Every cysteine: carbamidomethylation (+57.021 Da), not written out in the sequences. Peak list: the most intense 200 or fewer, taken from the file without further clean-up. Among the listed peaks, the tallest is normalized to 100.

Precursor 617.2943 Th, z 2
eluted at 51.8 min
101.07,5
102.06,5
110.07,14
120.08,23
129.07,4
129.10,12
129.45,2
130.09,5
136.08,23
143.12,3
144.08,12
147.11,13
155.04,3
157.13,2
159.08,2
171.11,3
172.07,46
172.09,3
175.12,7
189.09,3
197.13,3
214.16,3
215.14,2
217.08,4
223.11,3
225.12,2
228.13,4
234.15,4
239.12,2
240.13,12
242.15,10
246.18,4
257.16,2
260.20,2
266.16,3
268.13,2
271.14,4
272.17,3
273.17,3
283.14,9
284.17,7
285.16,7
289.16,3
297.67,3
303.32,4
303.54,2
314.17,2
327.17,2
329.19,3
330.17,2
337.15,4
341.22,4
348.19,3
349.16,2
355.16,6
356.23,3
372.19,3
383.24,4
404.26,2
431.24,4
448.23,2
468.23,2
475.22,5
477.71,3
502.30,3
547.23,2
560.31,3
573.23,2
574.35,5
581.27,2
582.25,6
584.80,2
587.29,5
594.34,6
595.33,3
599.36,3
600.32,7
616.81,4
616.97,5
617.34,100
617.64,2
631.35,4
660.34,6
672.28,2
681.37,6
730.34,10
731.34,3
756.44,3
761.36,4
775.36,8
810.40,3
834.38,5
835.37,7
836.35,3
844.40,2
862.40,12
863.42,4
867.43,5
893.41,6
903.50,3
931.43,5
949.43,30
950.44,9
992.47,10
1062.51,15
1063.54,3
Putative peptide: (carb)-QISSDTQFHK, 85%
Modifications: carbamylation on the N-terminus | Monoisotopic mass: 1232.5786 Da | Mass error: -3.7 ppm | Share of listed intensity explained: 38% | Measured neutral mass: 1232.574 Da
Fragment ions: [(101.07, "Imm-Q"), (110.07, "Imm-H"), (120.08, "Imm-F"), (129.10, "y1-H2O"), (130.09, "y1-NH3"), (144.08, "a1"), (147.11, "y1"), (172.07, "b1"), (189.09, "int DT-CO"), (217.08, "int DT"), (257.16, "a2"), (266.16, "y2-H2O"), (268.13, "b2-NH3"), (284.17, "y2"), (285.16, "b2"), (355.16, "b3-NH3"), (372.19, "b3"), (431.24, "y3"), (475.22, "y8(2+)"), (660.34, "y5"), (775.36, "y6"), (844.40, "y7-H2O"), (862.40, "y7"), (931.43, "y8-H2O"), (949.43, "y8"), (950.44, "y8 isotope"), (1062.51, "y9")]

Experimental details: The peptides result from digestion with trypsin. Fragment ions were generated by HCD.